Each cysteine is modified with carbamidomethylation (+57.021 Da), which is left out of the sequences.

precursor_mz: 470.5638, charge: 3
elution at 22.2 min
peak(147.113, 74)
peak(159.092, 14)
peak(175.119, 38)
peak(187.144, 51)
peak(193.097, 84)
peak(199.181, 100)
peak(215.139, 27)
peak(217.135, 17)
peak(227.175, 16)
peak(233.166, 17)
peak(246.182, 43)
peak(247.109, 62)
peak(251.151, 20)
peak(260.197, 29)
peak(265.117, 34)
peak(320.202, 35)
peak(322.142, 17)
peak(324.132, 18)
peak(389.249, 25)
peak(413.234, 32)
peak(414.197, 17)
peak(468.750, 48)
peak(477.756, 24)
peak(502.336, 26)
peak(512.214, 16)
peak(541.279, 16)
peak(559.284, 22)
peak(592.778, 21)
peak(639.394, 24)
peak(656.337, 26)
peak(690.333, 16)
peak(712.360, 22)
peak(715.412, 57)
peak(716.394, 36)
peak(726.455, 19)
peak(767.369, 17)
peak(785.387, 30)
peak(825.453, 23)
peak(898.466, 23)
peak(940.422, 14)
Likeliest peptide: EYYEGEHITIR
Match probability: 99%
Molecular formula: C63H92N16O21
Precursor mass error: +5.2 ppm
Explained intensity: 28%
Bonds covered: 7 of 10
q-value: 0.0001
Stretches of unproven order: E1-Y2, G5-E6, T9-I10
Assignments:
- 175.119: y1+ +R
- 389.249: y3+ +TI
- 502.336: y4+ +I
- 639.394: y5+ +H
- 320.202: y5++
- 825.453: y7+ +GE
- 413.234: y7++
- 477.756: y8++ +E
- 559.284: y9++ +Y
- 468.750: y8-H2O++
- 265.117: a2+
- 324.132: int(GEH)

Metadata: Sample details: organism: Plasmodium falciparum; strain: NF54; extract: streptavidin pull-down of biotinylated proteins; method: nanoLC-MS/MS Orbitrap Exploris 480 DDA positive mode. The digest was prepared with trypsin. Spectra were acquired by HCD fragmentation.